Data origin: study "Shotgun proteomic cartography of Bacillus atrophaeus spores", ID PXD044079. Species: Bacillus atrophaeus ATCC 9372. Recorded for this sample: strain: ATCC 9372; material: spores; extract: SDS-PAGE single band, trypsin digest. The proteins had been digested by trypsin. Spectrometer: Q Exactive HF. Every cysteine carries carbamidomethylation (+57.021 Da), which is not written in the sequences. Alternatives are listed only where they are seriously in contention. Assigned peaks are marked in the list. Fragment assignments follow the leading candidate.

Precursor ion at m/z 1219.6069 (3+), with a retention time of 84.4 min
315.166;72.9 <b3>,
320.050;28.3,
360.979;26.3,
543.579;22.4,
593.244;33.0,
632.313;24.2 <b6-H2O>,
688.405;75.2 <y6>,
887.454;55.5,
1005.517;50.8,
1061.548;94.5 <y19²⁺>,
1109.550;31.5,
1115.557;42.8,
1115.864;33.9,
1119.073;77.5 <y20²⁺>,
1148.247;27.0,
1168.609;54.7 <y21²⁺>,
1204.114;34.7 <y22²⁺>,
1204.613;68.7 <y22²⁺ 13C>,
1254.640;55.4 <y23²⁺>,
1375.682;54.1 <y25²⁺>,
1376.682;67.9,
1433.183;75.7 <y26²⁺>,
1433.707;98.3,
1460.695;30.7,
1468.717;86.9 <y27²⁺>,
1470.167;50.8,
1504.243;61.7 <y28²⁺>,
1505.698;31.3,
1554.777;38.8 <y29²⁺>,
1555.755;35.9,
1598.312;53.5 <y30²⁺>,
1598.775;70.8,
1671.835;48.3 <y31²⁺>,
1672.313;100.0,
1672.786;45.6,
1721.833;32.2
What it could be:
  SQVFSTAADNQTAVDIHVLQGERPMSADNKTLGR (prob. 90%)
Formula: C153H250N48O54S | Calculated mass: 3655.8013 Da | Intensity explained: 52% | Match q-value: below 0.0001 | From protein: Chaperone protein DnaK (dnaK, A0ABN3ZBE7) | Residues: 393-426 | Taxon: Bacillus atrophaeus